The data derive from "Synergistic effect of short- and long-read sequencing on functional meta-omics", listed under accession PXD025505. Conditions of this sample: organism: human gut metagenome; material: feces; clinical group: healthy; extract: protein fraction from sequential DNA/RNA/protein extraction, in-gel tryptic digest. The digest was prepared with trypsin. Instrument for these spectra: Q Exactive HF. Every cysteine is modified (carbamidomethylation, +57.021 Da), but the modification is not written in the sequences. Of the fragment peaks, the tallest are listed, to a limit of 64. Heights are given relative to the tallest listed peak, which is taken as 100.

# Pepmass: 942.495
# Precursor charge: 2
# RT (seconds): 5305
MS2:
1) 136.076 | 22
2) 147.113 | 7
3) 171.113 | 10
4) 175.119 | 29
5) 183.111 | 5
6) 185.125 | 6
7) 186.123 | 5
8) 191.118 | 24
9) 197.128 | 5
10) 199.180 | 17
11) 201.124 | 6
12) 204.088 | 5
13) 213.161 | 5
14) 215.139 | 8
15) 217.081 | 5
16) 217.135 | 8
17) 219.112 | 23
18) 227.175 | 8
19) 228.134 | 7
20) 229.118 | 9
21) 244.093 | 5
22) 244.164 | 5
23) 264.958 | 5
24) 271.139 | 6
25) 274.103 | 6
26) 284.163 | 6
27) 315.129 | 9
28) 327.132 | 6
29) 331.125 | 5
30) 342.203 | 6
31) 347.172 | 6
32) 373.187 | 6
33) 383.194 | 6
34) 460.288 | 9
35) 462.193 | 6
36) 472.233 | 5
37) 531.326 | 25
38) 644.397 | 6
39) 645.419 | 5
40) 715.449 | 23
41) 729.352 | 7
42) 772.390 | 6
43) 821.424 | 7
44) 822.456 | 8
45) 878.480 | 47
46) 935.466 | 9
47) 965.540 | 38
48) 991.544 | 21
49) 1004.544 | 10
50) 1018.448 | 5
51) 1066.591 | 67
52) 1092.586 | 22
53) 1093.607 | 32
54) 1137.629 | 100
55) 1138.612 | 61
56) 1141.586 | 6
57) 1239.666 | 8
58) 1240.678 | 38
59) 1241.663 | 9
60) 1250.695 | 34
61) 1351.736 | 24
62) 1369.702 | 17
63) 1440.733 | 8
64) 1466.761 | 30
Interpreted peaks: y1 (175.119) | y4 (460.288) | y5 (531.326) | y7 (715.449) | y9 (965.540) | y10 (1066.591) | y11 (1137.629) | y12 (1250.695) | b2 (219.112) | b4 (347.172) | b8-H2O (729.352) | a2 (191.118) | int(TL-H2O) (197.128) | int(TL) (215.139) | int(DT) (217.081) | int(GAD) (244.093) | int(AGAD) (315.129) | imm. Y (136.076)
Peptide: AFAGADTLATSYAIATAIR [uncertain, 50%] or AFAGADTLATSYALATAIR [uncertain, 50%]
Mass alone cannot separate the I and L versions.
Measured neutral mass: 1882.975 Da